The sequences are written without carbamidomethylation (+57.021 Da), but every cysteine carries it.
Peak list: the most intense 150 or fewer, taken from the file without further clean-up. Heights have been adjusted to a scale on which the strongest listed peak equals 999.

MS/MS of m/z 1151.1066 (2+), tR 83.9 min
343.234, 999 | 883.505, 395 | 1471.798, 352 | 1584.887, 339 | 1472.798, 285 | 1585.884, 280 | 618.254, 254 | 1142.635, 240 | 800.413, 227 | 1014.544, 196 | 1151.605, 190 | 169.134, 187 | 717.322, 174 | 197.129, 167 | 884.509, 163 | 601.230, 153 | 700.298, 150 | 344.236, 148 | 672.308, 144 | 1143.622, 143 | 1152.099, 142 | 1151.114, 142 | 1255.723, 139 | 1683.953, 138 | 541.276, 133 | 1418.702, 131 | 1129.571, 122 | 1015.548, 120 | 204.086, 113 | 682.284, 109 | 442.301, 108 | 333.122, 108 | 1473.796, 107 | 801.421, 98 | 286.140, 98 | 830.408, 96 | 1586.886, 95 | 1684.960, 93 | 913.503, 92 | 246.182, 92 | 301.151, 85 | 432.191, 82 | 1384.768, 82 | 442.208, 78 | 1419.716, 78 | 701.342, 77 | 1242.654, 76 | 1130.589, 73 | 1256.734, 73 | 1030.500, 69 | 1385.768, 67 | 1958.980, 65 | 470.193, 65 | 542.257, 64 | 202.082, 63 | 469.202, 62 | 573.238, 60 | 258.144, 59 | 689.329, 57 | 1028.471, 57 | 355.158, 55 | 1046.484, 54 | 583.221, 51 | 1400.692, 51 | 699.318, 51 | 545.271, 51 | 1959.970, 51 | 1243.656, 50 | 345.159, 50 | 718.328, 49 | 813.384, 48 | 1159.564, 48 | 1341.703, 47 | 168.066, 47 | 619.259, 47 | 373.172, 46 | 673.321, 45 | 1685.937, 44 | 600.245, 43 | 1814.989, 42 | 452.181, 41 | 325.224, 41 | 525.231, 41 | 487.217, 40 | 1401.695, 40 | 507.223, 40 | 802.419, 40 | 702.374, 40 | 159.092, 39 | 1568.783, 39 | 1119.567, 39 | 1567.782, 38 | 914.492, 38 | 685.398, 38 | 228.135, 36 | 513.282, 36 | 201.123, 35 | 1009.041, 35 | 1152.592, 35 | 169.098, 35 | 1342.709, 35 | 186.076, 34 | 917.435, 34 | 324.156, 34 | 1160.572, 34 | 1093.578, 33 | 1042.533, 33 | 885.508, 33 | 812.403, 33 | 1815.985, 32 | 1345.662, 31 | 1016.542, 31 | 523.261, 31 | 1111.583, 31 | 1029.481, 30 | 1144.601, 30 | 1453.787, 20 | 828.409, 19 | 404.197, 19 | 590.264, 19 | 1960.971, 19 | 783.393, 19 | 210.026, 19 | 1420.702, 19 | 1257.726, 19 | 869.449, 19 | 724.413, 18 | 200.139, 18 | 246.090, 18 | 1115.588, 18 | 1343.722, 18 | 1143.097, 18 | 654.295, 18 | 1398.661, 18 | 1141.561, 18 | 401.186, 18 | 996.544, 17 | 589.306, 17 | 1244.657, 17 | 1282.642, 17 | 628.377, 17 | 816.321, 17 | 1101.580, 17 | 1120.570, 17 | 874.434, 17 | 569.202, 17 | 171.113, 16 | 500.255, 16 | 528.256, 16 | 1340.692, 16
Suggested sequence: DGISNMVISEIKMPTGWVPVK, confident, 99%
Formula: C103H169N25O30S2
Explained intensity: 70%
Source protein: Alpha-2-macroglobulin (DPMN_107739, A0A9D4K7I7)
Position in protein: 1509-1529
Organism: Dreissena polymorpha
Precursor neutral mass: 2300.199 Da
Order taken from the database: G2-I3, P14-T15, V20-K21
Peak annotations: immonium W at 159.092, VP-CO internal at 169.134, GI internal at 171.113, VP internal at 197.129, IS internal at 201.123, SN internal at 202.082, NM internal at 246.090, y2 at 246.182, a3 at 258.144, b3 at 286.140, y3-H2O at 325.224, SNM internal at 333.122, y3 at 343.234, y3 iso1 at 344.236, NMV internal at 345.159, b4-H2O at 355.158, b4 at 373.172, SNMV internal at 432.191, PTGW internal at 442.208, y4 at 442.301, b5-H2O at 469.202, b5-NH3 at 470.193, b5 at 487.217, PTGWV internal at 541.276, a6 at 590.264, b6-H2O at 600.245, b6-NH3 at 601.230, b6 at 618.254, b6 iso1 at 619.259, y5 at 628.377, y6 at 685.398, a7 at 689.329, b7-H2O at 699.318, b7-NH3 at 700.298, b13-NH3++ at 701.342, b7 at 717.322, b7 iso1 at 718.328, b8-H2O at 812.403, b8-NH3 at 813.384, b16-H2O++ at 828.409, b8 at 830.408, y8 at 883.505, y8 iso1 at 884.509, y8 iso2 at 885.508, b9 at 917.435, y9-H2O at 996.544, y9 at 1014.544, y9 iso1 at 1015.548, b10-H2O at 1028.471, b10-H2O iso1 at 1029.481, b10 at 1046.484, y20++ at 1093.578, b11-H2O at 1141.561, y10 at 1142.635, b11 at 1159.564, b11 iso1 at 1160.572, y11 at 1255.723, y11 iso1 at 1256.734, y12 at 1384.768, y12 iso1 at 1385.768, b13-H2O at 1400.692, b13-H2O iso1 at 1401.695, b13 at 1418.702, b13 iso1 at 1419.716, y13-H2O at 1453.787, y13 at 1471.798, y13 iso1 at 1472.798, y13 iso2 at 1473.796, y14 at 1584.887, y14 iso1 at 1585.884, y14 iso2 at 1586.886, y15 at 1683.953, y15 iso1 at 1684.960, y16 at 1814.989, y16 iso1 at 1815.985, b18 at 1958.980, b18 iso1 at 1959.970, b18 iso2 at 1960.971

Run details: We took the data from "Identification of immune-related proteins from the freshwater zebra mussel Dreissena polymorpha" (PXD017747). Source species: Dreissena polymorpha. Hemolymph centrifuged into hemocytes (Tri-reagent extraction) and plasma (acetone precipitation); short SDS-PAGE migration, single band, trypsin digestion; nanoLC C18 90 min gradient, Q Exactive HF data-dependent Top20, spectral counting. The digestion used trypsin. Data were collected on Q Exactive HF.